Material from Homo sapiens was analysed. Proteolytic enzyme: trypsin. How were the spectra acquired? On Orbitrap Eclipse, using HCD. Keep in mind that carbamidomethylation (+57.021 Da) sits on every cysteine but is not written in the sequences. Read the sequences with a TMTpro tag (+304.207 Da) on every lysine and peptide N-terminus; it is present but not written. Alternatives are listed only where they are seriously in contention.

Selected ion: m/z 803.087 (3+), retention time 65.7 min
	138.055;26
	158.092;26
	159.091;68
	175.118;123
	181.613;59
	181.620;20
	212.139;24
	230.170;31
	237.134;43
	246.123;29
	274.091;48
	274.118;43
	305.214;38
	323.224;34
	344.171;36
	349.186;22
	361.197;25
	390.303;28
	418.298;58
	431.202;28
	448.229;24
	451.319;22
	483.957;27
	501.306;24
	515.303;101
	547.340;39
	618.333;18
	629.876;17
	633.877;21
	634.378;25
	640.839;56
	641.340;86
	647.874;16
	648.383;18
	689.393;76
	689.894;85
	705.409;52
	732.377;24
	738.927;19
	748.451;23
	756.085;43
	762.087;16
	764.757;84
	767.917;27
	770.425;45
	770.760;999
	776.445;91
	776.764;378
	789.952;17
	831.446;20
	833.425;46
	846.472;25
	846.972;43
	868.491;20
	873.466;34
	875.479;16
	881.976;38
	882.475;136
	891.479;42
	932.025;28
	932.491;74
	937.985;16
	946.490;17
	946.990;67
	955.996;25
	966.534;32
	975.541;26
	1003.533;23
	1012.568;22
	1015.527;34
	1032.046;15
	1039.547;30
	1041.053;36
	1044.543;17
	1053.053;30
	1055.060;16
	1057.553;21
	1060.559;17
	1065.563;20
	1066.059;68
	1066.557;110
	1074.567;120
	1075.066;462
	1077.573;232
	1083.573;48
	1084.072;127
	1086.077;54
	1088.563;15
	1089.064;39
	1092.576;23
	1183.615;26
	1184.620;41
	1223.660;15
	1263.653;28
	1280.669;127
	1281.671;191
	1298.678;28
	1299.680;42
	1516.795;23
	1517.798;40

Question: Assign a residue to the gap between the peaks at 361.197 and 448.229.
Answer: Difference 87.032, in line with serine (S) (residue mass 87.032).

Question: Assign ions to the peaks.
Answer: 1281.671 y12-H3PO4 M+1, 1280.669 y12-H3PO4, 175.118 y1, 515.303 b7++, 776.445 b5, 641.340 y12-H3PO4++ M+1, 689.894 b11-H3PO4++ M+1, 689.393 b11-H3PO4++, 932.491 y8, 159.091 W immonium, 418.298 b1, 640.839 y12-H3PO4++, 705.409 b4, 833.425 y7, 770.425 precursor-H3PO4+++, 846.972 b14-H3PO4++ M+1, 547.340 b2, 305.214 tag ion, 344.171 y2-NH3, 1015.527 y9-H3PO4, 431.202 y3-NH3, 390.303 a1, 1183.615 y11-H3PO4, 158.092 y1-NH3, 846.472 b14-H3PO4++, 361.197 y2, 448.229 y3, 732.377 y6, 748.451 a5, 1012.568 b7-NH3, 831.446 y16-H3PO4++, 738.927 b12-H3PO4++, 618.333 y5, 648.383 b3, 946.490 y18-H3PO4++, 647.874 b10++

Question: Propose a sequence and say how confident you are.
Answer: LETGAPRPPAT(ph)VTNAVSWR (99%)

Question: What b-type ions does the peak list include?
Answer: b1, b2, b3, b4, b5, b7 and b10.

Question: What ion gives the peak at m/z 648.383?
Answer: At m/z 648.383: b3, corresponding to the first 3 residues (LET), charge 1+.

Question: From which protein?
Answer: AP-1 complex subunit mu-1 (AP1M1, Q9BXS5), residues 142 to 160.

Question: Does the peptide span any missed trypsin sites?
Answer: None were missed.